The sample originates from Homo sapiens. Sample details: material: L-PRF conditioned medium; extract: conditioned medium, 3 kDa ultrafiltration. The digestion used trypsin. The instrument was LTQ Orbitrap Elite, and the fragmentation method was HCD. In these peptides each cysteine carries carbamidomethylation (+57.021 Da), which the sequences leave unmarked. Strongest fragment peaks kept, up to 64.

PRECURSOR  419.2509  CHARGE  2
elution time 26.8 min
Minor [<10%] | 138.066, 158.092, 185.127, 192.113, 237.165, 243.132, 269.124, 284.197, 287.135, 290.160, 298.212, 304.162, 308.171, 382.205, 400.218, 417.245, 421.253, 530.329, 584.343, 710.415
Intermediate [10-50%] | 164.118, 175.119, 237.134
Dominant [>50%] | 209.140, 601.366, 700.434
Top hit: HVAILER [high]
Mods: none | Intensity explained: 93% | From protein: Plectin (PLEC, Q15149) | Protein positions: 511-517 | Protein's organism: Homo sapiens | Precursor neutral mass: 836.487 Da | Residues the ladder does not order: none
Annotated peaks: y5 601.366, a2 209.140, y6 700.434, b2 237.134, y1 175.119, y4 530.329, y3-NH3 400.218, b3-H2O 290.160, y2-NH3 287.135, y3 417.245, int AI 185.127, b4 421.253, int LE 243.132, b3 308.171, y1-NH3 158.092, int VAI 284.197, y2 304.162, y5-NH3 584.343, int AIL 298.212